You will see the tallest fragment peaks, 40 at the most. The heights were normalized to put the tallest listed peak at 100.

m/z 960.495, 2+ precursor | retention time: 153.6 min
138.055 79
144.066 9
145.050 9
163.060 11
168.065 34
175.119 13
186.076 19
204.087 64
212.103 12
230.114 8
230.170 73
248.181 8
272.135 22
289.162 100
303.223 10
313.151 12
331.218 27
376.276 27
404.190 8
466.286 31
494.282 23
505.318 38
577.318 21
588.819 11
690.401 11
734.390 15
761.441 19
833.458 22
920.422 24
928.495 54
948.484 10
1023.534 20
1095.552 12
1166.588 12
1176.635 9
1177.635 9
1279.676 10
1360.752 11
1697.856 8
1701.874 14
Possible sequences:
1. [+229.1629]-TYM[+15.9949]LAFDVNDEK[+229.1629] (0.99)
Formula: C80[13C]8H136N16[15N]2O27S
Calculated mass: 1918.9752 Da
Backbone bonds with an ion: 10 of 11
Protein match: Alpha-1-acid glycoprotein 1 (ORM1, P02763)
Position in protein: 127-138
Precursor neutral mass: 1918.975 Da
Peak assignments: 230.170: cleaved tag | 303.223: a1 | 331.218: b1 | 376.276: y1 | 466.286: a2 | 494.282: b2 | 505.318: y2 | 577.318: b3-CH4SO | 690.401: b4-CH4SO | 734.390: y4 | 761.441: b5-CH4SO | 833.458: y5 | 928.495: prec-CH4SO++ | 948.484: y6 | 1023.534: b7-CH4SO | 1095.552: y7 | 1166.588: y8 | 1279.676: y9

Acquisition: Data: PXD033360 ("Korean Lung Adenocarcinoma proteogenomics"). Source organism: Homo sapiens. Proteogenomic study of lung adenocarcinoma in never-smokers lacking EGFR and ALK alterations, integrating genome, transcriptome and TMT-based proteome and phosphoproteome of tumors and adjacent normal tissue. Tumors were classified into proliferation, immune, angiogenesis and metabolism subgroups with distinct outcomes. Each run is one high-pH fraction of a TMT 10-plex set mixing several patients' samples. Sample conditions: material: lung tissue; clinical group: never-smoker lung adenocarcinoma without EGFR or ALK alteration; extract: tryptic peptides, high-pH reversed-phase fraction, global proteome; fraction: 22. Proteins were digested with trypsin. MS/MS on Q Exactive, fragmentation by HCD.